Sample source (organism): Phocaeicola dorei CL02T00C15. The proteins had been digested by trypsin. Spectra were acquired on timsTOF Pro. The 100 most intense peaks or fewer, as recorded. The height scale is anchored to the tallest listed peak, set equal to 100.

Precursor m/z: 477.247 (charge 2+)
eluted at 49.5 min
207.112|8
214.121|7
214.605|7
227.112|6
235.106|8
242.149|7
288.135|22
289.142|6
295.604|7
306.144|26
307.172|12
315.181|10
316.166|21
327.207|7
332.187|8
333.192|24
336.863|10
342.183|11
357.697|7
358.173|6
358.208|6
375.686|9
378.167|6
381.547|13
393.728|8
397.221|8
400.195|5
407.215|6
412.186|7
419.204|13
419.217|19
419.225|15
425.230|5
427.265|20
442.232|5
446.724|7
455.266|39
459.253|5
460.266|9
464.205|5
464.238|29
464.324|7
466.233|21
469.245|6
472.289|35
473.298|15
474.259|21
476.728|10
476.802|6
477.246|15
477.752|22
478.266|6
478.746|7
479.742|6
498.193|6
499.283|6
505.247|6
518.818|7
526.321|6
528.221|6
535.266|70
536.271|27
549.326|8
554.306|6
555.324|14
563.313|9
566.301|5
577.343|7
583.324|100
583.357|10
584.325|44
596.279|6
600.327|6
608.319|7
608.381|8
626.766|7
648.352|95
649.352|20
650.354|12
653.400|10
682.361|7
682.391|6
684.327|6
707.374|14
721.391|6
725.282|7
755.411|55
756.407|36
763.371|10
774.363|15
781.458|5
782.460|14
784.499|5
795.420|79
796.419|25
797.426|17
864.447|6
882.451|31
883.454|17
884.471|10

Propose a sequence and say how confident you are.
  ASFLAMWK	99%

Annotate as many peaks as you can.
648.352 y5, 795.420 y6, 535.266 y4, 882.451 y7, 464.238 y3, 536.271 y4 M+1, 306.144 b3, 796.419 y6 M+1, 333.192 y2, 288.135 b3-H2O, 316.166 y2-NH3, 649.352 y5 M+1, 883.454 y7 M+1, 797.426 y6 M+2, 419.225 b4, 477.246 prec(2+), 650.354 y5 M+2, 315.181 y2-H2O, 864.447 y7-H2O